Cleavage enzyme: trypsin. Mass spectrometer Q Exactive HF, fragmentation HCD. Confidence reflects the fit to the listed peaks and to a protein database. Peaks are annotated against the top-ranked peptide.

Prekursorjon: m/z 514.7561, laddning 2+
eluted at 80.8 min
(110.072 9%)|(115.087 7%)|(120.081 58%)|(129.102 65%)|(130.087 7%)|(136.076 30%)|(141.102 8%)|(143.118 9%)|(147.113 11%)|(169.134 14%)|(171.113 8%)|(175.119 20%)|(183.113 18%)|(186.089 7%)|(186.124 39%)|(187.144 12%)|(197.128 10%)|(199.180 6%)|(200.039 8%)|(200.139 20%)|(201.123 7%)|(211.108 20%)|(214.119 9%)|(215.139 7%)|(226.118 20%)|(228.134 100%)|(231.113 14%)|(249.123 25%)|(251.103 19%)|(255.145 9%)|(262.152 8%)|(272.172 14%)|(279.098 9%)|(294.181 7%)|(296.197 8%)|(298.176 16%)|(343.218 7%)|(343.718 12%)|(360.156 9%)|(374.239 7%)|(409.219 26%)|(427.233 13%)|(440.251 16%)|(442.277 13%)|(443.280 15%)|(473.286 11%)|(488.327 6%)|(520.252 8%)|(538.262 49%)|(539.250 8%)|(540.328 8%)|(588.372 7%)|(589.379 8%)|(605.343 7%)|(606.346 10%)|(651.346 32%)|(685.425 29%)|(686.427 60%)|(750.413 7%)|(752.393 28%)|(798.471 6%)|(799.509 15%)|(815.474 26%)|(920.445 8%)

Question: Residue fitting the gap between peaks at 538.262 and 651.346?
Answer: The residue mass of leucine or isoleucine (L/I) is 113.084, which matches the gap of 113.084.

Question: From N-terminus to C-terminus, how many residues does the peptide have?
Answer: Peptide length = 8 residues.

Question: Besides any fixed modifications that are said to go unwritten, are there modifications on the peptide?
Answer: No, nothing to report.

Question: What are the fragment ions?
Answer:
175.119 → y1
538.262 → y4
651.346 → y5
750.413 → y6
279.098 → b2
520.252 → y4-H2O
360.156 → b3-H2O
251.103 → a2
120.081 → Imm-F
136.076 → Imm-Y

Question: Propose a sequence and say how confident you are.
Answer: DYVLSEFR
P(correct): 95%

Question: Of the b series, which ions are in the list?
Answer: b2.

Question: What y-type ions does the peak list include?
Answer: y1, y4, y5 and y6.

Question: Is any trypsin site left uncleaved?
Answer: None present.

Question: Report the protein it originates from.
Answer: RNA helicase (GEV33_006340, A0A8J6HK25), residues 366 to 373.